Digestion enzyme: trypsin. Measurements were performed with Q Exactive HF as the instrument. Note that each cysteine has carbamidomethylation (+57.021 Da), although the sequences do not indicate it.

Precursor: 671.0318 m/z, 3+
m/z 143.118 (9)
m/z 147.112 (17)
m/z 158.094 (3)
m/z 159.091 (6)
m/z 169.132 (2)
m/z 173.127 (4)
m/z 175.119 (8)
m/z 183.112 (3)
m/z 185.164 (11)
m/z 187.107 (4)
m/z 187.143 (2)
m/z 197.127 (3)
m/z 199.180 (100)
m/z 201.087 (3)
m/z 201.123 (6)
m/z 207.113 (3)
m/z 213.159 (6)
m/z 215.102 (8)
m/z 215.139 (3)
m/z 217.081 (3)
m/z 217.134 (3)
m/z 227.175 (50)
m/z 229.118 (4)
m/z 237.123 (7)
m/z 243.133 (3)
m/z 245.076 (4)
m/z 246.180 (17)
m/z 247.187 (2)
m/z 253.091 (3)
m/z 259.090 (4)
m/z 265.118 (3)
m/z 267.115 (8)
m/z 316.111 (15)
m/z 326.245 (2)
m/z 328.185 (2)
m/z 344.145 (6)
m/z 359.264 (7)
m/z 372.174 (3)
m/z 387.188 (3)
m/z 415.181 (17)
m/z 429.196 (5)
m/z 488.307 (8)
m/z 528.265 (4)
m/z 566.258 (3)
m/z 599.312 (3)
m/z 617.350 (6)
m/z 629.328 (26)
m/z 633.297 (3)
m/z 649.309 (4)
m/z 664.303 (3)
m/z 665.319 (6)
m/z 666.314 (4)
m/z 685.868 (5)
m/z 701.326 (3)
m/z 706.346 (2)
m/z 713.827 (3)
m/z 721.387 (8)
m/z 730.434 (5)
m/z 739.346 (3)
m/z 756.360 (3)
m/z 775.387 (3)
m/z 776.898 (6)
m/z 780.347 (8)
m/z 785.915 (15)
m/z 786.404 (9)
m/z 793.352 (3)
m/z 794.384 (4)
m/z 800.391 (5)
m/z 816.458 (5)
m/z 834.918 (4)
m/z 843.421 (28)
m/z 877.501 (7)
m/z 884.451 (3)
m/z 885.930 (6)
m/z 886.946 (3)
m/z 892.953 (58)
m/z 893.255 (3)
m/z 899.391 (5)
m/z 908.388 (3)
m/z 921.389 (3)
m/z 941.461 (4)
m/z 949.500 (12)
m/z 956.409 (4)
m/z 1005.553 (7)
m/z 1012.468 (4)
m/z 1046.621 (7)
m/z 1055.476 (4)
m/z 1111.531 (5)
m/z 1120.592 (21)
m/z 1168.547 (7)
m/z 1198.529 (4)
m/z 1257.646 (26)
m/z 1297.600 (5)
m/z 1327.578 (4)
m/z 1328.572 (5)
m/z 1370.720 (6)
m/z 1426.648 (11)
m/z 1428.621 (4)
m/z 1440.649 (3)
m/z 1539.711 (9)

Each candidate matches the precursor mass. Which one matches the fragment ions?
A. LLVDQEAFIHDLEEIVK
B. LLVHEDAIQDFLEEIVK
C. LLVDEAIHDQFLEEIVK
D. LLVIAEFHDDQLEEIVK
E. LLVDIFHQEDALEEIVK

LLVDEAIHDQFLEEIVK, listed as C. Matched ions (b and y): 12 for A, 13 for B, 20 for C, 11 for D and 12 for E.

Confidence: near certain
Peak annotations: 147.112 is y1; 246.180 is y2; 359.264 is y3; 488.307 is y4; 617.350 is y5; 730.434 is y6; 877.501 is y7; 1005.553 is y8; 1120.592 is y9; 1257.646 is y10; 629.328 is y10(2+); 1370.720 is y11; 685.868 is y11(2+); 721.387 is y12(2+); 785.915 is y13(2+); 843.421 is y14(2+); 892.953 is y15(2+); 949.500 is y16(2+); 227.175 is b2; 326.245 is b3; 776.898 is y13-H2O(2+); 834.918 is y14-NH3(2+); 884.451 is y15-NH3(2+); 199.180 is a2; 185.164 is int. LV-CO; 187.107 is int. VD-CO; 201.087 is int. EA; 213.159 is int. LV; 215.102 is int. VD; 215.139 is int. LE-CO; 217.081 is int. DE-CO; 243.133 is int. LE; 245.076 is int. DE; 253.091 is int. HD; 259.090 is int. EE; 316.111 is int. DEA; 328.185 is int. LVD; 344.145 is int. VDE; 372.174 is int. LEE; 415.181 is int. VDEA; 429.196 is int. DEAI